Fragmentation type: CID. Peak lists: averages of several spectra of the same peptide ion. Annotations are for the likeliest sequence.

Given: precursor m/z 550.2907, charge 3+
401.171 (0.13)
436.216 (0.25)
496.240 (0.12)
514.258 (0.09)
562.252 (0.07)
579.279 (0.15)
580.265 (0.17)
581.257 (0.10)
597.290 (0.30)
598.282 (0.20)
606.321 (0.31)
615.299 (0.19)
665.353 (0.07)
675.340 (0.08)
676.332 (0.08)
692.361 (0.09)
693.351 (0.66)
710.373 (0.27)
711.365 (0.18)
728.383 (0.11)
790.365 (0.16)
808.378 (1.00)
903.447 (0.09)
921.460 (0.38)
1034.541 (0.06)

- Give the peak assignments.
  436.216 = y4+, 606.321 = y6+, 693.351 = y7+, 808.378 = y8+, 921.460 = y9+, 1034.541 = y10+, 401.171 = b4+, 514.258 = b5+, 615.299 = b6+, 728.383 = b7+, 675.340 = y7-H2O+, 676.332 = y7-NH3+, 790.365 = y8-H2O+, 903.447 = y9-H2O+, 496.240 = b5-H2O+, 597.290 = b6-H2O+, 598.282 = b6-NH3+, 710.373 = b7-H2O+, 711.365 = b7-NH3+

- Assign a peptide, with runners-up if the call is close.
  ANNTLTIIDSGIGMTK
Confidence in the match: 99%
Not ruled out: none close

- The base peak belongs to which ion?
  m/z 808.378 is due to y8+, that is, the last 8 residues (DSGIGMTK), charge 1+.

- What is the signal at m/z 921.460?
  The ion y9+ gives the peak at m/z 921.460; it corresponds to the last 9 residues (IDSGIGMTK), charge 1+.

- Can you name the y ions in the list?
  y4, y6, y7, y8, y9 and y10.

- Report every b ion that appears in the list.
  b4, b5, b6 and b7.